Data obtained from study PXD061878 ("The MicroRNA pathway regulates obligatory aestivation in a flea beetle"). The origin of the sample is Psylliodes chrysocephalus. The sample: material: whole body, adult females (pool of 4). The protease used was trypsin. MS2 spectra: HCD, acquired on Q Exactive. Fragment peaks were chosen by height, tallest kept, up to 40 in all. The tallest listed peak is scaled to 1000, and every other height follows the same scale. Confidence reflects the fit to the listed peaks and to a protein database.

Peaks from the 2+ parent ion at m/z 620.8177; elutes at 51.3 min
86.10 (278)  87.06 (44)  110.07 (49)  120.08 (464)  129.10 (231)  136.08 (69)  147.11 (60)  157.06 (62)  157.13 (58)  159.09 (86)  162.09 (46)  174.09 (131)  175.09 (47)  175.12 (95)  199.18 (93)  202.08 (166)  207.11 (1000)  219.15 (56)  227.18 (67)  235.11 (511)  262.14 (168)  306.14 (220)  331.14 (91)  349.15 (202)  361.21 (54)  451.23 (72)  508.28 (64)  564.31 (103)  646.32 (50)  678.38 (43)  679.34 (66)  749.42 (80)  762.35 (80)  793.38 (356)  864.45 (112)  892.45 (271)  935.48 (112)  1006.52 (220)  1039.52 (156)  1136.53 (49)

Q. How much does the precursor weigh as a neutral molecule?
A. Applying (m/z − 1.00728) × 2 yields 1239.621 Da.

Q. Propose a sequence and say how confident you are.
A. SFAADAGLFVKD - probable

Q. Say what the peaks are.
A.
* 262.14 = y2 +KD
* 361.21 = y3 +V
* 508.28 = y4 +F
* 678.38 = y6 +GL
* 749.42 = y7 +A
* 864.45 = y8 +D
* 935.48 = y9 +A
* 1006.52 = y10 +A
* 235.11 = b2 +SF
* 306.14 = b3 +A
* 207.11 = a2
* 86.10 = immonium L/I
* 120.08 = immonium F

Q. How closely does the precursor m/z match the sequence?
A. Calculated m/z 620.8141 implies an error of +5.9 ppm.

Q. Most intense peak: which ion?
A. m/z 207.11: a2, the first 2 residues (SF), charge 1+, minus CO.

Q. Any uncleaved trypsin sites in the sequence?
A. Yes; the enzyme missed 1, after K11.